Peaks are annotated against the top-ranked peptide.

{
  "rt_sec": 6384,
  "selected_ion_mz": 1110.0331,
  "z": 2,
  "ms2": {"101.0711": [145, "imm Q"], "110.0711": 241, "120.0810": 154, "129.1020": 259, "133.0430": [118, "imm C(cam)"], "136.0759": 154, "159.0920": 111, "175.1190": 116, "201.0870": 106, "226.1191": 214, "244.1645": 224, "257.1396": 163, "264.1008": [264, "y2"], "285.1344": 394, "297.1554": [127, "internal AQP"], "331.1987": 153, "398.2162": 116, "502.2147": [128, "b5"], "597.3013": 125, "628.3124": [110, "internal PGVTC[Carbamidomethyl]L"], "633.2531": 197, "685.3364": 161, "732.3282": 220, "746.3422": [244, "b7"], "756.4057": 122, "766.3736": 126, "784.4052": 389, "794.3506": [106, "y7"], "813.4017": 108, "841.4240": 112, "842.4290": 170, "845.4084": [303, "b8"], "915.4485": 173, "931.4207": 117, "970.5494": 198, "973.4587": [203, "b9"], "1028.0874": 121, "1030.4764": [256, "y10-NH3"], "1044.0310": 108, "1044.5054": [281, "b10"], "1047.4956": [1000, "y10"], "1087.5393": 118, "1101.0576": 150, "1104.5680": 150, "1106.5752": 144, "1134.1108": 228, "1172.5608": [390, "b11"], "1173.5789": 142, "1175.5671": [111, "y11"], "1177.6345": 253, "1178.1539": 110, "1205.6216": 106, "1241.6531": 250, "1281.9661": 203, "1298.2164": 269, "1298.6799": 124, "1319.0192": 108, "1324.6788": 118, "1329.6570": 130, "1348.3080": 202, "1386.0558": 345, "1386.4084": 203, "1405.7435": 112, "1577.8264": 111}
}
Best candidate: ISGEDLMVQAQPGVTC[Carbamidomethyl]LGVMN 90%
Monoisotopic mass: 2218.0432 Da | Bonds covered: 8 of 20 | Neutral mass: 2218.052 Da | Peptide ends: one end was not made by the enzyme | Residues whose order the peaks leave open: I1-D5, L6-M7, P12-V14, T15-V19, M20-N21

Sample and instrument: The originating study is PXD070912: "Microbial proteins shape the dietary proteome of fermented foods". Sample details: material: tempeh; extract: SDS lysate, S-Trap tryptic peptides. Protease used: trypsin. MS instrument: Orbitrap Exploris 480 | fragmentation: HCD.